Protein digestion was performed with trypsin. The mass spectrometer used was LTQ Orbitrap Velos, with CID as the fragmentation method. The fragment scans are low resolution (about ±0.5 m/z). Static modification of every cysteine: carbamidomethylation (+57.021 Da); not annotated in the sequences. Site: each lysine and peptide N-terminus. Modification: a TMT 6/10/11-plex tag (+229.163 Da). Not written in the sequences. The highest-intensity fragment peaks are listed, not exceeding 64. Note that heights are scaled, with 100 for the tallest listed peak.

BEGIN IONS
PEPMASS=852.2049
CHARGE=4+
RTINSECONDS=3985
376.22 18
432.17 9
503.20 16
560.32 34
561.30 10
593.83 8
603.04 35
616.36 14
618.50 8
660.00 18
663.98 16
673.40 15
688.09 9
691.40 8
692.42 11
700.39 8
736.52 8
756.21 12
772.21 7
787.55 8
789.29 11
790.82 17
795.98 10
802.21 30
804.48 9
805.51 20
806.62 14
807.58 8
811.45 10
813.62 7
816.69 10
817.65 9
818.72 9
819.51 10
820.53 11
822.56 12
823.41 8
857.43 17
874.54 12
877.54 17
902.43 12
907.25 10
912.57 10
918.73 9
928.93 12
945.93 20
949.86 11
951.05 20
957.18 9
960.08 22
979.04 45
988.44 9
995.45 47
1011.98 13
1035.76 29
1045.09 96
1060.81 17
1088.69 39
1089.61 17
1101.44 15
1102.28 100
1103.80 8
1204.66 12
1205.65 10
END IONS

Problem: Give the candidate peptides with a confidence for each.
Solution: IYDAIPKDDLSLDAVNPETGFLGQAER
Certainty: 99%

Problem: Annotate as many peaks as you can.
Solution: 995.45 [b14^2+]; 603.04 [y11^2+]; 560.32 [y5]; 802.21 [b10^2+ or y15^2+]; 1035.76 [b15-18^2+]; 805.51 [b5]; 660.00 [y12^2+]; 877.54 [y8]; 503.20 [y4]; 673.40 [y6]; 874.54 [a6]; 1204.66 [y11]; 820.53 [y7]; 692.42 [b4]; 561.30 [y5 isotope]; 1205.65 [y11 isotope]; 688.09 [b8^2+]; 700.39 [y13-18^2+]; 787.55 [b5-18]

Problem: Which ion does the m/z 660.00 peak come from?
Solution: Ion: y12^2+. m/z: 660.00. Corresponds to the last 12 residues (NPETGFLGQAER), charge 2+.

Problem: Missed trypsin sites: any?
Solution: It contains 1, located after K7.

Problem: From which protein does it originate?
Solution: Uncharacterized protein (PCAL00307_LOCUS18541, A0A7S4A482), residues 101 to 127; it is shared, with other genes numbering 1.

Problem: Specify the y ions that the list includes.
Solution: y4, y5, y6, y7, y8, y11 and y12.